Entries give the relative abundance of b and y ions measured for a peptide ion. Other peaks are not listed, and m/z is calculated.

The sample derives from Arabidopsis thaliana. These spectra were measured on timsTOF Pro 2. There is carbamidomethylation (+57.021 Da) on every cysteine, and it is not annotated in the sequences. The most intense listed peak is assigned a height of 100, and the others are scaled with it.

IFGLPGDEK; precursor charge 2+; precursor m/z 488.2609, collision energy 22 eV
318.1812[65] b3
448.2038[38] y4
545.2566[70] y5
700.3665[91] b7
715.3621[100] y7
829.4091[46] b8
862.4305[47] y8

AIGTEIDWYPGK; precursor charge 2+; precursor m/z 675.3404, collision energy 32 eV
585.3243[87] b6
650.3297[71] y5
765.3566[52] y6
878.4407[98] y7
1007.4833[50] y8
1049.4939[37] b9
1165.5524[100] y10

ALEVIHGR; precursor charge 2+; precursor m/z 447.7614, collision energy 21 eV
232.1404[79] y2
314.1711[100] b3
369.1993[38] y3
482.2834[40] y4
581.3518[86] y5
663.3824[68] b6
710.3944[53] y6

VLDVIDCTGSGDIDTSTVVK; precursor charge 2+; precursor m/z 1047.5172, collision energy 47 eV
427.2551[69] b4
533.3293[100] y5
540.3392[63] b5
634.3770[83] y6
749.4039[39] y7
916.4445[25] b8
1034.5364[33] y10
1121.5685[47] y11
1178.5900[56] y12
1554.6952[29] y15

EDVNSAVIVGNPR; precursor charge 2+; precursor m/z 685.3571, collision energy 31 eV
386.2146[39] y3
443.2361[100] y4
616.2573[83] b6
655.3886[55] y6
715.3257[73] b7
754.4570[77] y7
825.4941[46] y8
912.5261[35] y9
984.4996[70] b10
1026.5691[62] y10

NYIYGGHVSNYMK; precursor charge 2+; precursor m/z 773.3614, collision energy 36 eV
278.1135[60] b2
391.1976[72] b3
555.2595[82] y4
611.2824[72] b5
642.2916[68] y5
741.3600[68] y6
805.3628[55] b7
878.4189[89] y7
992.4619[64] y9
1105.5061[100] b10
1155.5251[46] y10
1268.6093[48] y11

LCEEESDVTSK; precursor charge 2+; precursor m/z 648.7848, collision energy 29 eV
335.1925[49] y3
532.2072[31] b4
636.3199[63] y6
661.2498[24] b5
765.3625[18] y7
894.4051[100] y8
1023.4477[40] y9
1183.4783[61] y10

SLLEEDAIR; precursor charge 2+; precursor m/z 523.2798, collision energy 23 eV
314.2074[64] b3
443.2500[58] b4
474.2671[36] y4
572.2926[39] b5
603.3097[64] y5
732.3522[92] y6
845.4363[100] y7

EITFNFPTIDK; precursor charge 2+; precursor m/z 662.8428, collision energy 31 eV
375.2238[29] y3
476.2715[74] y4
573.3243[100] y5
720.3926[58] y6
834.4356[68] y7
981.5040[69] y8
1082.5516[44] y9

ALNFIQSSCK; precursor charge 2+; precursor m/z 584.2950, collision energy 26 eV
446.2398[24] b4
481.2075[50] y4
559.3239[42] b5
609.2661[37] y5
722.3502[100] y6
869.4186[53] y7
983.4615[44] y8

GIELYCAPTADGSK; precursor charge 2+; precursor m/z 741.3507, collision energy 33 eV
300.1554[56] b3
406.1932[29] y4
413.2395[100] b4
477.2303[38] y5
576.3028[57] b5
675.3308[33] y7
746.3679[74] y8
906.3986[52] y9
1005.4710[26] b9
1069.4619[66] y10
1182.5459[30] y11
1311.5885[26] y12

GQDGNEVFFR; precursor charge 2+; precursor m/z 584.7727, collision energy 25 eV
469.2558[75] y3
568.3242[48] y4
601.2213[90] b6
697.3668[100] y5
811.4097[53] y6
868.4312[29] y7
983.4581[87] y8